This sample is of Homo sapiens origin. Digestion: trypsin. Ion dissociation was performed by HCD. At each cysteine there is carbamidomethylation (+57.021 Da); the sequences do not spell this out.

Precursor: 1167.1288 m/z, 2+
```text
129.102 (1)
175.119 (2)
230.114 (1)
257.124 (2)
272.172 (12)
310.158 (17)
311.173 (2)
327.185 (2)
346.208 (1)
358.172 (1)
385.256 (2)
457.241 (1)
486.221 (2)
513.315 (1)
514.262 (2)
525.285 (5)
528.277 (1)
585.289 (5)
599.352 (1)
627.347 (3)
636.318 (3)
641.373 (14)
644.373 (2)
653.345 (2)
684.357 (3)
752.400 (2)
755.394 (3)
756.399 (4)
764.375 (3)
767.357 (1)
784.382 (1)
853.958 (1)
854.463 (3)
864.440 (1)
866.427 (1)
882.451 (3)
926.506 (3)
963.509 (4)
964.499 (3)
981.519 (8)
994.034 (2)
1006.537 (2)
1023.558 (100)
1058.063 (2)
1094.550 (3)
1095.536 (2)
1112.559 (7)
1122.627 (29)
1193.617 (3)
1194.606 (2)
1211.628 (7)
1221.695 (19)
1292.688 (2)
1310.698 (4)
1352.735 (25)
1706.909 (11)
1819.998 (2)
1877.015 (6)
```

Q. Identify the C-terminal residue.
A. Arginine, i.e. R.

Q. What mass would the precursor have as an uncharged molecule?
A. The value is 2332.243 Da, the product of (m/z − 1.00728) and 2.

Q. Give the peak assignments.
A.
| m/z | ion |
|---|---|
| 175.119 | y1 |
| 230.114 | int(TQ) |
| 257.124 | int(QQ) |
| 272.172 | y2 |
| 311.173 | b3-H2O |
| 358.172 | int(TQQ) |
| 385.256 | y3 |
| 457.241 | b4 |
| 486.221 | int(K(bio)M) |
| 513.315 | y4 |
| 514.262 | b5 |
| 525.285 | int(GLK(bio)) |
| 585.289 | int(K(bio)MV) |
| 599.352 | a6 |
| 627.347 | b6 |
| 641.373 | y6 |
| 653.345 | int(QGLK(bio)) |
| 684.357 | int(K(bio)MVV) |
| 756.399 | y7 |
| 853.958 | y14 2+ |
| 926.506 | y9 |
| 963.509 | b7-H2O |
| 964.499 | b7-NH3 |
| 981.519 | b7 |
| 994.034 | y17-H2O 2+ |
| 1006.537 | y10-NH3 |
| 1023.558 | y10 |
| 1058.063 | y18-H2O 2+ |
| 1094.550 | b8-H2O |
| 1095.536 | b8-NH3 |
| 1112.559 | b8 |
| 1122.627 | y11 |
| 1193.617 | b9-H2O |
| 1194.606 | b9-NH3 |
| 1211.628 | b9 |
| 1221.695 | y12 |
| 1292.688 | b10-H2O |
| 1310.698 | b10 |
| 1352.735 | y13 |
| 1706.909 | y14 |
| 1819.998 | y15 |
| 1877.015 | y16 |

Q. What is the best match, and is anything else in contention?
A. VTQQGLK(bio)MVVPGLDGAQIPR
Est. probability: 90%

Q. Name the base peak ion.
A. m/z: 1023.558 | Ion: y10 | Description: the last 10 residues (PGLDGAQIPR), charge 1+

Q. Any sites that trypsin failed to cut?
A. Missed cleavages: none.

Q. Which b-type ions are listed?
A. b4, b5, b6, b7, b8, b9 and b10.

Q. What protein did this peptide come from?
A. Fatty acid synthase (FASN, P49327), residues 1152 to 1171.